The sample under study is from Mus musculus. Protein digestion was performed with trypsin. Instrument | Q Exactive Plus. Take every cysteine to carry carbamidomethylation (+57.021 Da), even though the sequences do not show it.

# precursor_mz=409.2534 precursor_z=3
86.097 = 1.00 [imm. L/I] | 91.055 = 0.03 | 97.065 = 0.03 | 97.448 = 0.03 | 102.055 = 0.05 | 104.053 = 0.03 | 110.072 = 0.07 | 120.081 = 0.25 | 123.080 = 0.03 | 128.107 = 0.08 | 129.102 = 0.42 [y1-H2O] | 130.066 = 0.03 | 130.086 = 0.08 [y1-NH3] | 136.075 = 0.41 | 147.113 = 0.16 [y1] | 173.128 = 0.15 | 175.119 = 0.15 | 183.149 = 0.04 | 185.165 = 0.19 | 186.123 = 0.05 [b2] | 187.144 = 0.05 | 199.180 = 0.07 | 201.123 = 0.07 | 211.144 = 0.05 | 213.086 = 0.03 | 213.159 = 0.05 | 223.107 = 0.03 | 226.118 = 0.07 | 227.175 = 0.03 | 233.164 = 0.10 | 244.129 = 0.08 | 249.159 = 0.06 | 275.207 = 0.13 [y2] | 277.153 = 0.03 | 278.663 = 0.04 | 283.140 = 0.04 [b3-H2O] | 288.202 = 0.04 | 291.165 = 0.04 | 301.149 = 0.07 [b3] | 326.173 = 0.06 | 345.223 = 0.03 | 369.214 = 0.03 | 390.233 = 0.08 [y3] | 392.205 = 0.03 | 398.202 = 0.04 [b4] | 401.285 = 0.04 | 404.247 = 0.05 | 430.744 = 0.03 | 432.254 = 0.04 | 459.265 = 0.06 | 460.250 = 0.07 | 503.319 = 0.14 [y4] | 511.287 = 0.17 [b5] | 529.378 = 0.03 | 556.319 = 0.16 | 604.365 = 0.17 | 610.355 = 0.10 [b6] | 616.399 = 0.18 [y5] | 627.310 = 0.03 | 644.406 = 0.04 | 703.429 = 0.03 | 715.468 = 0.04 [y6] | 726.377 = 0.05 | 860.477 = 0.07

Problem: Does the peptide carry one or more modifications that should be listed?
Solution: No, none to report.

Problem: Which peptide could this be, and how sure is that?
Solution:
* GKDPLVLLDKK	secure
Probably mixed in: YSLSEDKLIR, 3+, precursor 408.56. Ions: 175.119 is y1, 288.202 is y2, 401.285 is y3, 529.378 is y4, 644.406 is y5, 860.477 is y7